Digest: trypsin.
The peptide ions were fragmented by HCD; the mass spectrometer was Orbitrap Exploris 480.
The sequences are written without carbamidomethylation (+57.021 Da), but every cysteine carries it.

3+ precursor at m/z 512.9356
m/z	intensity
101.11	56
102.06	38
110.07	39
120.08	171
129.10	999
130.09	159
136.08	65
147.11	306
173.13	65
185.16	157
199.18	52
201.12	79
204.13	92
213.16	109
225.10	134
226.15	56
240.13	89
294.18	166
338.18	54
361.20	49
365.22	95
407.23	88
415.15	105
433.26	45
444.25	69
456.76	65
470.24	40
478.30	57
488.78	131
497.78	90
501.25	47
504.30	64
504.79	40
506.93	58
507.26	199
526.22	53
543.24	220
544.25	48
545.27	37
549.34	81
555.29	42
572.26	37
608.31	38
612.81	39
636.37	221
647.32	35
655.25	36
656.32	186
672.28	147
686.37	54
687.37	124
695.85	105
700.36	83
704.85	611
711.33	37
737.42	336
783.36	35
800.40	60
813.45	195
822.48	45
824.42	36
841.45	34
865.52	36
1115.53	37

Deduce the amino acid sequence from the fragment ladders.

The neutral mass is 1535.785 Da for the 3+ precursor at m/z 512.9356.

y series (read from the C-terminus; start 19.018, water plus a proton):
y1 147.11: +128.09 = K
y2 294.18: +147.07 = F
y3 365.22: +71.04 = A
y4 478.30: +113.08 = L/I
y5 549.34: +71.04 = A
y6 636.37: +87.03 = S
y7 737.42: +101.05 = T
y8 865.52: +128.10 = K
Interval from the last y ion to the full peptide (MH+): 671.27 = a gap (residues unknown)

b ions in order from the N-terminus, measured from a proton (1.007):
b2 226.15: +225.14 = a gap that could be K + P
b(n) 543.24: +317.09 = a gap (residues unknown)
b(n) 672.28: +129.04 = E

Together the steps give <225.14><317.09>EKTSALAFK, with each open stretch written as its mass. L is written for L/I.

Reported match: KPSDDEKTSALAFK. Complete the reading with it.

The gap of 225.14 is KP, calculated 225.148.
The gap of 317.09 is SDD, calculated 317.086.
Peptide mass: 1535.783 Da (calculated).

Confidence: firm, 99%
What each peak is: 147.11: y1 | 294.18: y2 | 365.22: y3 | 478.30: y4 | 549.34: y5 | 636.37: y6 | 737.42: y7 | 865.52: y8 | 433.26: y8²⁺ | 497.78: y9²⁺ | 555.29: y10²⁺ | 612.81: y11²⁺ | 656.32: y12²⁺ | 704.85: y13²⁺ | 470.24: y13³⁺ | 226.15: b2 | 543.24: b5 | 672.28: b6 | 695.85: b13²⁺ | 129.10: y1-H2O | 130.09: y1-NH3 | 488.78: y9-H2O²⁺ | 647.32: y12-H2O²⁺ | 526.22: b5-NH3 | 655.25: b6-NH3 | 101.11: a1 | 506.93: parent-H2O³⁺ | 507.26: parent-NH3³⁺ | 415.15: internal PSDD | 102.06: Imm-E | 120.08: Imm-F